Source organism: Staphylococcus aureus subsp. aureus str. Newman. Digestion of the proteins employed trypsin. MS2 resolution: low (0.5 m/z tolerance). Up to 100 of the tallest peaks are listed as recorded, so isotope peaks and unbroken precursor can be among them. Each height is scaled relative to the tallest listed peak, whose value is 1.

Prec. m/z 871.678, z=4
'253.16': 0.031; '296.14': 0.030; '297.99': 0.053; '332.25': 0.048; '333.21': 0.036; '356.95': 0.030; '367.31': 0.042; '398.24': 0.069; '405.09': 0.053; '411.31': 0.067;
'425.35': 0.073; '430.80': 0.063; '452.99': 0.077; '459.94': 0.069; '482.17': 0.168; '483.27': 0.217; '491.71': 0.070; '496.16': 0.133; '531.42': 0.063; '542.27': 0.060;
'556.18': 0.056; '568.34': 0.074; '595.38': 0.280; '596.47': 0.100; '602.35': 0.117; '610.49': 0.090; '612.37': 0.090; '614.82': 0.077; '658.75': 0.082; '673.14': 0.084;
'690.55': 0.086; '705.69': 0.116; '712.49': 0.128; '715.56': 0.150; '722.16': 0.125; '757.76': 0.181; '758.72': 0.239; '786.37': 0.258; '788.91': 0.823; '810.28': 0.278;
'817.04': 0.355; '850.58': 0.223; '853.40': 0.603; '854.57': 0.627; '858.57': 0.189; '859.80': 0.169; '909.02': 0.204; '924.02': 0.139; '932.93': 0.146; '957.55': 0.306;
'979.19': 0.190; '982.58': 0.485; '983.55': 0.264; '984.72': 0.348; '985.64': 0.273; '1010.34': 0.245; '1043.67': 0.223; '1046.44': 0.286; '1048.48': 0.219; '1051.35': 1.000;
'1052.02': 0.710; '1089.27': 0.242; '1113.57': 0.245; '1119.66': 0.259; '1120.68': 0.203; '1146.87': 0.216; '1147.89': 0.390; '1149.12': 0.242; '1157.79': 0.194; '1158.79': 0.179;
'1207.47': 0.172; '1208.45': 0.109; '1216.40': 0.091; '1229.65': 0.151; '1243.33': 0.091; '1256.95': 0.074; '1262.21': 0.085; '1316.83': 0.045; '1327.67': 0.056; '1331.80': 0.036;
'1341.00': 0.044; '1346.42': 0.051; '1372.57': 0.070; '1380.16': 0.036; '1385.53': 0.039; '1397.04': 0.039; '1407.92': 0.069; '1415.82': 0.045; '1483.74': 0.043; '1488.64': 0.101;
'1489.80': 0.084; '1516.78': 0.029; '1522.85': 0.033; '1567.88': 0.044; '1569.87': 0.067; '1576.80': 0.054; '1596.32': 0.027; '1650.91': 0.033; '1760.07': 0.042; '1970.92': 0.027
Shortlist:
  AQGLEIGAQNTYFEDNGAFTGETSPVALADLGVK 90%
Mods: none
Formula: C153H235N39O54
Monoisotopic mass: 3482.6842 Da
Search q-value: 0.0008
From protein: Triosephosphate isomerase (tpiA, A6QF83)
Location: 58-91
Taxon: Staphylococcus aureus
Precursor neutral mass: 3482.683 Da
Stretches of unproven order: A1-I6, G7-A8, Q9-Y12, N16-E22, T23-V26, D30-K34
Fragment assignments: y10 or b10 at 982.58, y21++ at 1046.44, b6-NH3 at 595.38, y22++ at 1119.66, y8 at 786.37, b9-H2O at 850.58, b22++ at 1157.79, b5-NH3 at 482.17, b12-NH3 at 1229.65, y7 at 715.56, y19++ at 924.02, y6 at 602.35, b6-NH3 13C at 596.47, b6 at 612.37, y26++ at 1372.57, y4-H2O at 398.24, y5 at 531.42, b14 at 1522.85